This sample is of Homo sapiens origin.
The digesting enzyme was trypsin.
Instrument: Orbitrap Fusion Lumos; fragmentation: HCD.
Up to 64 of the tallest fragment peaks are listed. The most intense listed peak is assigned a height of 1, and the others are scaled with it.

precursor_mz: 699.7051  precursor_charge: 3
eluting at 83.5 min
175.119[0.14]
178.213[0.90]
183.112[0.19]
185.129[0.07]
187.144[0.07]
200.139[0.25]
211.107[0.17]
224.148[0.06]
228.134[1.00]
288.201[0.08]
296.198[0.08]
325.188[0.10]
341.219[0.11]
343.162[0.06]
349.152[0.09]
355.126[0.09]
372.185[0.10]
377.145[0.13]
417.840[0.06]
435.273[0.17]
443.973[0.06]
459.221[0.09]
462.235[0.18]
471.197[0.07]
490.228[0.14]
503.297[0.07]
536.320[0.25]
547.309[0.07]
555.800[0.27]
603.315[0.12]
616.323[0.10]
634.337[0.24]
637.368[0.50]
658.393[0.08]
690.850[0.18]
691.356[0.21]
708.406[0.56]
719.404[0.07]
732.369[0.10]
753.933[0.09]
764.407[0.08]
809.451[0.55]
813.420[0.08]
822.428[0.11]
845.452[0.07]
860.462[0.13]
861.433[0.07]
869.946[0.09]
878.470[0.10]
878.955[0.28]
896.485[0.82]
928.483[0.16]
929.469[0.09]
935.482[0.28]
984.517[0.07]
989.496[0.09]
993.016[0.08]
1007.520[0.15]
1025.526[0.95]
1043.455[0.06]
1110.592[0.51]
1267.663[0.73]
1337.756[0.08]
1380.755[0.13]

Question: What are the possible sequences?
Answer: LNLGGDFIK[GG]ESTATTFLR, secure, 99%

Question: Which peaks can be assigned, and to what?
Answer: y1 at 175.119, y2 at 288.201, y3 at 435.273, y4 at 536.320, y5 at 637.368, y6 at 708.406, y7 at 809.451, y8 at 896.485, y9 at 1025.526, y10 at 1267.663, y10++ at 634.337, y11 at 1380.755, y12++ at 764.407, y15++ at 878.955, y16++ at 935.482, b2 at 228.134, b3 at 341.219, y8-H2O at 878.470, y9-H2O at 1007.520, y15-H2O++ at 869.946, b2-NH3 at 211.107, b8-NH3 at 813.420, a2 at 200.139, int(LGGD) at 343.162, int(K[GG]E) at 372.185, int(GGDF) at 377.145, int(K[GG]ES) at 459.221, int(FIK[GG]) at 503.297

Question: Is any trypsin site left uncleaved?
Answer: No site was missed.

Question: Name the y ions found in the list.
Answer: y1, y2, y3, y4, y5, y6, y7, y8, y9, y10, y11, y12, y15 and y16.

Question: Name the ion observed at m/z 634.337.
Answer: The identity of the m/z 634.337 peak is y10++: the last 10 residues (KESTATTFLR), charge 2+.